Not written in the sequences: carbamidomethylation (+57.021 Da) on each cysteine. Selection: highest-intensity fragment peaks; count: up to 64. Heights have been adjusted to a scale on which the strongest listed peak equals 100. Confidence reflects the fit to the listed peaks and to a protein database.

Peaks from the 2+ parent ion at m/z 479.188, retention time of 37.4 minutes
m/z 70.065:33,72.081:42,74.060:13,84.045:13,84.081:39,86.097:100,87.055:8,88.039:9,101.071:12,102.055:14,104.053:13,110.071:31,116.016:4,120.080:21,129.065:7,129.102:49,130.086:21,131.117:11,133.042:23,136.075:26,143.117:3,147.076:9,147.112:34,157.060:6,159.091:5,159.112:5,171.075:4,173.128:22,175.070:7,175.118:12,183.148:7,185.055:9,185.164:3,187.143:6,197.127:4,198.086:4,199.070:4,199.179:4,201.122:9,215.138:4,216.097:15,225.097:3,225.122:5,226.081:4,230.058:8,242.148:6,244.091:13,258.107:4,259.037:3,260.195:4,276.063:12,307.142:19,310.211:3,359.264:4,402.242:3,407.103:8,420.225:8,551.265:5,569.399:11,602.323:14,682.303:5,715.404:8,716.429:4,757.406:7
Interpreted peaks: K-NH3 immonium at 84.081, L/I immonium at 86.097, D immonium at 88.039, M immonium at 104.053, y1-H2O at 129.102, y1-NH3 at 130.086, a1 at 133.042, y1 at 147.112, b2 at 276.063, y2 at 307.142, b3 at 407.103, y3 at 420.225, y4 at 551.265, y5 at 682.303
Match: CDMMLCK [very strong, 99%]
Mods: only the fixed ones | Elemental formula: C36H64N10O12S4 | Matched intensity: 42% | Neutral mass: 956.361 Da

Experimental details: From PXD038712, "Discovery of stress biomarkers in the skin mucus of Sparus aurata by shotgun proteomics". The specimen is from Sparus aurata. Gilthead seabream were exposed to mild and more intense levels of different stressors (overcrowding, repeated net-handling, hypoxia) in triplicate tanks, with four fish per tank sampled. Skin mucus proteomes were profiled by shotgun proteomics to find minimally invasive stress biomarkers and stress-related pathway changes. Recorded for this sample: material: skin mucus; treatment: hypoxia. Enzymatic digestion was performed using trypsin. The instrument used was Q Exactive.